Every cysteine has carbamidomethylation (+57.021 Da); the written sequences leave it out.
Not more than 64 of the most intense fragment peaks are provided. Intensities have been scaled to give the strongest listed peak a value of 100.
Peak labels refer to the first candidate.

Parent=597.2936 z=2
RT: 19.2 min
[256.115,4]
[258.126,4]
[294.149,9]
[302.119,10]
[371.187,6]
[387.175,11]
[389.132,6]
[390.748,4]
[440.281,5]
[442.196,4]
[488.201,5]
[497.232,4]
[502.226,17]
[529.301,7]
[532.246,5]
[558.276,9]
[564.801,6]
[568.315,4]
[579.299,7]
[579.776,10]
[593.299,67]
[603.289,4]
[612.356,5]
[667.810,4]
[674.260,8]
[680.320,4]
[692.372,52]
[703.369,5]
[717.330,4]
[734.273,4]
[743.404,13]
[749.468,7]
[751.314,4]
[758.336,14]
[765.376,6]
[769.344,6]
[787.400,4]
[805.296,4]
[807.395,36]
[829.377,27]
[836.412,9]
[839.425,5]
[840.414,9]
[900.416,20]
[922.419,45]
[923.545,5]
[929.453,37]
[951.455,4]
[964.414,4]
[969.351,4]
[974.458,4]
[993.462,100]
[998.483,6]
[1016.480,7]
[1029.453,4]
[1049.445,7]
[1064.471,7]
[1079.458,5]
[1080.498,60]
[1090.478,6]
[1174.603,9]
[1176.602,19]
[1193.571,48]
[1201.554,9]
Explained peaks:
294.149,y2
593.299,y5
692.372,y6
807.395,y7
922.419,y8
993.462,y9
497.232,y9²⁺
1080.498,y10
529.301,y5-CH4SO
769.344,b8-H2O
1029.453,b10-H2O
1193.571,prec
389.132,internal-SADD
Proposed peptide: LSADDVGELM[+15.9949]K (very high)
Modifications: oxidation on M10 | Monoisotopic mass: 1192.5646 Da | Matched intensity: 52% | Protein match: Mitochondrial Carrier (MC) Family (AM587_10010951, W2IVK9) | Species: Phytophthora nicotianae | Neutral mass: 1192.573 Da

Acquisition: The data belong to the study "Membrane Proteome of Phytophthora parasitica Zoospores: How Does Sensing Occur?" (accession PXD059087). Source organism: Phytophthora nicotianae. Conditions of this sample: material: zoospore flagella membrane fraction; time: zoospore stage; medium: V8 liquid medium, then 2% water agar for 7 days, zoospores released in water; extract: membrane-enriched (Mem-PER), SDS-PAGE gel band in-gel tryptic digest. enzyme=trypsin. Spectra from timsTOF Pro.